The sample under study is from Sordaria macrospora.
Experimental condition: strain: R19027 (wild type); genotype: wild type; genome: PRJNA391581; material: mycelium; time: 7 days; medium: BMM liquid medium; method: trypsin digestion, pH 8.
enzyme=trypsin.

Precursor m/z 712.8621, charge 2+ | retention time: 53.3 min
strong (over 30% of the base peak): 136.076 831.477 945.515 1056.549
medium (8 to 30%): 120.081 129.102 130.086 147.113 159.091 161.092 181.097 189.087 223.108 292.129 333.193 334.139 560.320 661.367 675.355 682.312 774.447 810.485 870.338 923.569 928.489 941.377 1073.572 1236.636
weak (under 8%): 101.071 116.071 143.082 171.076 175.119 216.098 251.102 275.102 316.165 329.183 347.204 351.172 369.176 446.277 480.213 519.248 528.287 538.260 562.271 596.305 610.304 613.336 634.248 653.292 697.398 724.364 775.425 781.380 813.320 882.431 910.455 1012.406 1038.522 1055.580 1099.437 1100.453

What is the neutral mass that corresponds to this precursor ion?
The expression (m/z − 1.00728) × 2 evaluates to 1423.710 Da.

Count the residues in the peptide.
A total of 12 residues.

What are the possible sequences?
1) TSYQNGLTNLWK	0.99

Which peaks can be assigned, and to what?
| m/z | ion |
|---|---|
| 147.11 | y1+ +K |
| 333.19 | y2+ +W |
| 446.28 | y3+ +L |
| 560.32 | y4+ +N |
| 661.37 | y5+ +T |
| 774.45 | y6+ +L |
| 831.48 | y7+ +G |
| 945.52 | y8+ +N |
| 1073.57 | y9+ +Q |
| 1236.64 | y10+ +Y |
| 189.09 | b2+ +TS |
| 480.21 | b4+ +YQ |
| 129.10 | y1-H2O+ |
| 130.09 | y1-NH3+ |
| 316.17 | y2-NH3+ |
| 928.49 | y8-NH3+ |
| 1056.55 | y9-NH3+ |
| 528.29 | y9-H2O++ |
| 610.30 | y10-NH3++ |
| 171.08 | b2-H2O+ |
| 334.14 | b3-H2O+ |
| 634.25 | b6-NH3+ |
| 161.09 | a2+ |
| 216.10 | internal-TN |
| 223.11 | internal-SY-CO |
| 251.10 | internal-SY |
| 292.13 | internal-YQ |
| 329.18 | internal-LTN |
| 101.07 | Q immonium |
| 136.08 | Y immonium |
| 159.09 | W immonium |
Probably co-isolated: KAGVQNVLLISAAGC[Carbamidomethyl]DYAER (3+, m/z 712.37): y1+ 175.12, y4+ 538.26, y5+ 653.29, b7+ 697.40, b8+ 810.49, y6+ 813.32, y7+ 870.34, b9+ 923.57, y8+ 941.38